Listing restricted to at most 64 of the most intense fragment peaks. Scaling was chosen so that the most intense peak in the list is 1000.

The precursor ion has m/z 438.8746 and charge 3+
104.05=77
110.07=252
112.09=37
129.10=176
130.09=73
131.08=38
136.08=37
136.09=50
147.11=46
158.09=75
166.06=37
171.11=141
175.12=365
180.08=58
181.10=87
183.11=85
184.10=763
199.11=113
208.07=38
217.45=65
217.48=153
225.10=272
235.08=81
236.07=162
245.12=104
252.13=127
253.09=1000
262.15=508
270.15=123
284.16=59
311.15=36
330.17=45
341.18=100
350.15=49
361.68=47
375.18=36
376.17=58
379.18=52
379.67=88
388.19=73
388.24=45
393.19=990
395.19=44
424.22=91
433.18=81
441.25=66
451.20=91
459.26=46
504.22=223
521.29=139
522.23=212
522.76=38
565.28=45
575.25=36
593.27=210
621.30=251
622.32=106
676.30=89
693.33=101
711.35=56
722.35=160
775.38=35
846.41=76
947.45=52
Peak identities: immonium M (104.05) | immonium H (110.07) | immonium R-NH3 (112.09) | y1-NH3 (158.09) | int(PT-CO) (171.11) | y1 (175.12) | int(PT-H2O) (181.10) | int(PT) (199.11) | a2 (225.10) | b2-H2O (235.08) | y2-NH3 (245.12) | int(PTA-H2O) (252.13) | b2 (253.09) | y2 (262.15) | int(PTA) (270.15) | y4^2 (311.15) | int(TK(succ)) (330.17) | int(PTAA) (341.18) | b3 (350.15) | y5^2 (361.68) | y3-H2O (375.18) | y3-NH3 (376.17) | y3 (393.19) | b4-H2O (433.18) | b4 (451.20) | b5-H2O (504.22) | b5 (522.23) | y9-H2O^2 (522.76) | a6 (565.28) | b6-H2O (575.25) | b6 (593.27) | y4 (621.30) | b7-H2O (676.30) | y5 (722.35) | y6-H2O (775.38) | y7-H2O (846.41) | y8-H2O (947.45)
Proposed sequence: DHPTAATK(succ)MSR
Certainty: confident
Chemical formula: C53H87N17O20S
Calculated mass: 1313.6034 Da
Precursor mass error: -1.1 ppm
Matched intensity: 70%
Precursor neutral mass: 1313.602 Da

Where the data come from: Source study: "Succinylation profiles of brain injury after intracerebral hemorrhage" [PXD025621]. Biological source: Mus musculus. Recorded for this sample: strain: C57BL/6; material: brain tissue; treatment: sham (saline injection); time: 3 days after surgery; extract: succinyllysine-enriched peptides. Protease for the digest: trypsin. Measured on Q Exactive HF (HCD).